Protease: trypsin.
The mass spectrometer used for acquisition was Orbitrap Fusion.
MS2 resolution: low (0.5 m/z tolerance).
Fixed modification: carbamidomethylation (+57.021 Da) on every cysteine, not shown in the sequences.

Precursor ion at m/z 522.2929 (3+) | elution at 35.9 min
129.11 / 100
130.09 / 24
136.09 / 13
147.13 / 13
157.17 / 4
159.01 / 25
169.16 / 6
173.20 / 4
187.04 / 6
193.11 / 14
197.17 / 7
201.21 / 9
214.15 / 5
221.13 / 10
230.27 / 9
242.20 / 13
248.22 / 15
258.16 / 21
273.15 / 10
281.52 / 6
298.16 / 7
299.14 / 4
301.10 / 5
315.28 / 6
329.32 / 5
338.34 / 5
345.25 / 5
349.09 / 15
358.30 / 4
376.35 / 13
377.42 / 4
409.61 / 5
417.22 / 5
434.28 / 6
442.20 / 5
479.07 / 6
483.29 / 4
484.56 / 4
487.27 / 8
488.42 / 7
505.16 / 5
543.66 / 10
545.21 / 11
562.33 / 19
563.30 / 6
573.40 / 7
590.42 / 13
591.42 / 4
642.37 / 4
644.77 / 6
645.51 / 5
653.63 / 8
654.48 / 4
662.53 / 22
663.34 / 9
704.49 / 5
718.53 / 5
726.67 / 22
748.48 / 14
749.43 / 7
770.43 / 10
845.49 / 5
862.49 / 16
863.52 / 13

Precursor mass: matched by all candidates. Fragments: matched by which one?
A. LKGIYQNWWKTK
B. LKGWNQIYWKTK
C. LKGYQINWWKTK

C.

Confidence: 99%
What each peak is: 147.13 -> y1 | 248.22 -> y2 | 376.35 -> y3 | 562.33 -> y4 | 748.48 -> y5 | 862.49 -> y6 | 662.53 -> y10^2+ | 726.67 -> y11^2+ | 242.20 -> b2 | 590.42 -> b5 | 129.11 -> y1-18 | 230.27 -> y2-18 | 358.30 -> y3-18 | 845.49 -> y6-17 | 214.15 -> a2 | 136.09 -> immonium Y | 159.01 -> immonium W | 377.42 -> y3 13C | 563.30 -> y4 13C | 591.42 -> b5 13C | 749.43 -> y5 13C